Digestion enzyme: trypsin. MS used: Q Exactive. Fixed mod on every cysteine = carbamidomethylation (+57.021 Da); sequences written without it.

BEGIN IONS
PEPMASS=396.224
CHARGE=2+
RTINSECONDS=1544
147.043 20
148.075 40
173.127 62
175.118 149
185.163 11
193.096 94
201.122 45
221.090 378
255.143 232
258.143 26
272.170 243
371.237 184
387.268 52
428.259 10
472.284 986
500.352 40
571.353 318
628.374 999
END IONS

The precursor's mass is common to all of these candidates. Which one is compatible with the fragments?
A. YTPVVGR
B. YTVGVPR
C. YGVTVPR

C
Matching the b and y ions to the spectrum gives 2 for A, 5 for B and 7 for C.

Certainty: very strong, 99%
Peak assignments:
m/z 173.127: int. VT-CO
m/z 175.118: y1
m/z 193.096: a2
m/z 201.122: int. VT
m/z 221.090: b2
m/z 255.143: y2-NH3
m/z 258.143: int. GVT
m/z 272.170: y2
m/z 371.237: y3
m/z 472.284: y4
m/z 571.353: y5
m/z 628.374: y6